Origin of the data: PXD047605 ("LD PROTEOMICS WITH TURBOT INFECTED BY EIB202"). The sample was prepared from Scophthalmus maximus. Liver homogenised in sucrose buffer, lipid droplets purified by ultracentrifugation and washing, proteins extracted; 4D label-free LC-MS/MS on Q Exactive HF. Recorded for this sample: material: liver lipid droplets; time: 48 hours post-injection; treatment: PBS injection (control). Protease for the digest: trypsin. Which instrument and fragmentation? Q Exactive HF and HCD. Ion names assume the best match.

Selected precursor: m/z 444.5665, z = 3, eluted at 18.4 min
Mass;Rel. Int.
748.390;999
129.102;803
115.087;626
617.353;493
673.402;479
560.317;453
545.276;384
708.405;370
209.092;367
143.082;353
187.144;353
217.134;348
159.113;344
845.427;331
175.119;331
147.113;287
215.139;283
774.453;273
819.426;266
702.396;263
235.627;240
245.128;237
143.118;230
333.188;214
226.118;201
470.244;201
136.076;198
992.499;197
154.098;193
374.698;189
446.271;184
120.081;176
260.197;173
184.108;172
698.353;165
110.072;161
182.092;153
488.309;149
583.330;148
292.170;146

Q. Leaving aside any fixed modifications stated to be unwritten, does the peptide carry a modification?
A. The answer is no.

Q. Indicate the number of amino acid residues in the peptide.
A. It has 11 residues.

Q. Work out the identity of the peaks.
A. imm. H (110.07) | imm. F (120.08) | y1 (175.12) | b2-17 (226.12) | y4^2 (235.63) | y5^2 (292.17) | y3 (333.19) | y4 (470.24) | y9^2 (545.28) | y5 (583.33) | y6 (698.35) | y7 (845.43) | y8 (992.50)

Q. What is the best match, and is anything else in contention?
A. NKPFFDIHASR, 99%

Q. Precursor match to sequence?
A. Computed m/z 444.5667, giving -0.4 ppm error.

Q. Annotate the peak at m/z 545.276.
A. The signal at m/z 545.276 is annotated y9^2: the last 9 residues (PFFDIHASR), charge 2+.

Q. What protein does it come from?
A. Glycoprotein 130-like (SMAX5B_000137, A0A2U9CWI8), residues 1213 to 1223 (shared; other genes: 2).